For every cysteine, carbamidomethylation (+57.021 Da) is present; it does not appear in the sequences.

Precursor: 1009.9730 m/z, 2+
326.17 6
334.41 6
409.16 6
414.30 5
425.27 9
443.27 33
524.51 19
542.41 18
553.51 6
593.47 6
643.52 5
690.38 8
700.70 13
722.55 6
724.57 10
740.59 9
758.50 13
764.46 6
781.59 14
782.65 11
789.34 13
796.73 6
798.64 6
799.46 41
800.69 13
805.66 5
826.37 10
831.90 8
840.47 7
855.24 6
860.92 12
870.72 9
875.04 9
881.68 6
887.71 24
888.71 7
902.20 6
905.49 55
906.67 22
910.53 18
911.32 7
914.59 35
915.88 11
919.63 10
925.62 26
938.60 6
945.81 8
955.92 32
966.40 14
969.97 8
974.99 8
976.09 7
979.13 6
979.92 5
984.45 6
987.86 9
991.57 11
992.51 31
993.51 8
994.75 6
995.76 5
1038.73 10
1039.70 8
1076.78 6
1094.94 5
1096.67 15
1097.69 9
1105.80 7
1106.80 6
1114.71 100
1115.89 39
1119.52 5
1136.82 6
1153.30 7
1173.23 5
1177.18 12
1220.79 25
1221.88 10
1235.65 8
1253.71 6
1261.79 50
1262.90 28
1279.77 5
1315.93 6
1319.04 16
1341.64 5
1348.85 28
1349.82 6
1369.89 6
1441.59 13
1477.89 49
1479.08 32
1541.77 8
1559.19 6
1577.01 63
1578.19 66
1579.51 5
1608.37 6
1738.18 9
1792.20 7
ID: KVNAEGTVDTVFSEVCTY
Confidence in the match: 99%
Lower-ranked matches: nothing close
Mods: only the fixed ones
Molecular formula: C87H135N21O32S
Calculated mass: 2017.9303 Da
Cleavages seen: 8 of 17
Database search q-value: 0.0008
Organism: Mus musculus
Measured neutral mass: 2017.931 Da
Stretches of unproven order: K1-T7, T10-V11, E14-V15, C16-T17
Matched peaks: b11 (1114.71) | b15 13C (1578.19) | b15 (1577.01) | y7 (905.49) | b12 (1261.79) | y13 or b14 (1477.89) | b8 (799.46) | b11 13C (1115.89) | b9 (914.59) | y3 (443.27) | b13 (1348.85) | b12 13C (1262.90) | y10 (1220.79) | y7 13C (906.67) | b5-H2O (524.51) | y4 or b5 (542.41) | b11-H2O (1096.67) | b8-H2O (781.59) | b7 (700.70) | y6 (758.50) | y10 13C (1221.88) | b17(2+) (919.63) | y3-H2O (425.27) | b13 13C (1349.82)

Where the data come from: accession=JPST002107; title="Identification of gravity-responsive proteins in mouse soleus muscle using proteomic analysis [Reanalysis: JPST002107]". Taxonomy: Mus musculus. Digestion enzyme: trypsin. MS instrument: LTQ Orbitrap Elite. Fragment tolerance: 0.5 m/z.